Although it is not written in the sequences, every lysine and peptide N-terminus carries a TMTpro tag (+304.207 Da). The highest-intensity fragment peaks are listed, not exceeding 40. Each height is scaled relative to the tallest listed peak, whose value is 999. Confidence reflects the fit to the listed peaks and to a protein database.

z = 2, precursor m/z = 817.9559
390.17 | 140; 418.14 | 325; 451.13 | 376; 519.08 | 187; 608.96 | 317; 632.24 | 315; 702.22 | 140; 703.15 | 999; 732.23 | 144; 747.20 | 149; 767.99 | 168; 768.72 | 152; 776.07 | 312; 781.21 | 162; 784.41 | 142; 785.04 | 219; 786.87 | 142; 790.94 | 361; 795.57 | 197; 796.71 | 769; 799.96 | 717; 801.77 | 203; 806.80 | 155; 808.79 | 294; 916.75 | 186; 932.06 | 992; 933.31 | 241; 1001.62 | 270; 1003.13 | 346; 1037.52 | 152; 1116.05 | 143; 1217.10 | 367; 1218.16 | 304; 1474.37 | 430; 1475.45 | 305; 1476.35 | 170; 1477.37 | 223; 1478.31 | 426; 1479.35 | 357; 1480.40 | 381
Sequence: LTLAPPEAEFSR
Confidence: 90%
Calculated mass: 1633.9000 Da
Bonds covered: 4 of 11
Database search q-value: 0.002
Stretches of unproven order: L1-T2, P5-E7, A8-R12
Assignments: y5 (608.96), y8 +PPE (932.06), y9 +A (1003.13), b2 +LT (519.08), b3 +L (632.24), b4 +A (703.15), a1 (390.17), b1 or y7²⁺ (418.14), precursor-H2O²⁺ (808.79)

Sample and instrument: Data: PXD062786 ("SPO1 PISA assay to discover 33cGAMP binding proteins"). This sample is of Bacillus phage SPO1 origin. Sample conditions: material: phage-infected cell lysate; extract: soluble protein after heat treatment (PISA); multiplexed conditions: buffer control, 3′3′-cGAMP 200 µM, 3′3′-cGG 200 µM; heat gradient 48–58 °C. The digesting enzyme was trypsin. Spectra were recorded on Orbitrap Eclipse using CID fragmentation. MS2 resolution: low (0.5 m/z tolerance).